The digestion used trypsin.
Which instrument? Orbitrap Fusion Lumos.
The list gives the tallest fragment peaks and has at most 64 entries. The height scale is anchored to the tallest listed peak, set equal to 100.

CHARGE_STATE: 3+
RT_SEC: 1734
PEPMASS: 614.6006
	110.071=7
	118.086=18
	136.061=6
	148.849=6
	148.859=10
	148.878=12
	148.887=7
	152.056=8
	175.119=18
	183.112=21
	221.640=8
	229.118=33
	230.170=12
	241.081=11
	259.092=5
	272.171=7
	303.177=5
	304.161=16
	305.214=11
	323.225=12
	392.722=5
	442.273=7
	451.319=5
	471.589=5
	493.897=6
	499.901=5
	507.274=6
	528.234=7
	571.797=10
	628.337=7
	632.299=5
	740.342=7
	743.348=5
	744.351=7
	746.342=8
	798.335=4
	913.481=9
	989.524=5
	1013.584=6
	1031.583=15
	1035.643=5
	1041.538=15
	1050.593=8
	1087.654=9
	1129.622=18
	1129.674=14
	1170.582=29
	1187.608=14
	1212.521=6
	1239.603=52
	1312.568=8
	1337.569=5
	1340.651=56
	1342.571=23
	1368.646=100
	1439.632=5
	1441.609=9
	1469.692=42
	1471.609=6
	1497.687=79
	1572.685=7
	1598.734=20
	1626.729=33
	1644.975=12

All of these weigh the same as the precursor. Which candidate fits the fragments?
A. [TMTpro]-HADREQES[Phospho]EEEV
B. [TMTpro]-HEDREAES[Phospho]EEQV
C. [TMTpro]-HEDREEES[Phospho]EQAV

Best fit: A

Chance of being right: 99%
Fragment annotation:
ion	m/z
y1	118.086
b1	442.273
b1^2+	221.640
b3	628.337
b4^2+	392.722
b5	913.481
b6	1041.538
b7	1170.582
b8	1337.569
b10^2+	798.335
y2-18	229.118
b8-98	1239.603
b9-98	1368.646
b10-98	1497.687
b11-98	1626.729
internal EE-18	241.081
internal EE	259.092
imm. H	110.071
intact tag	305.214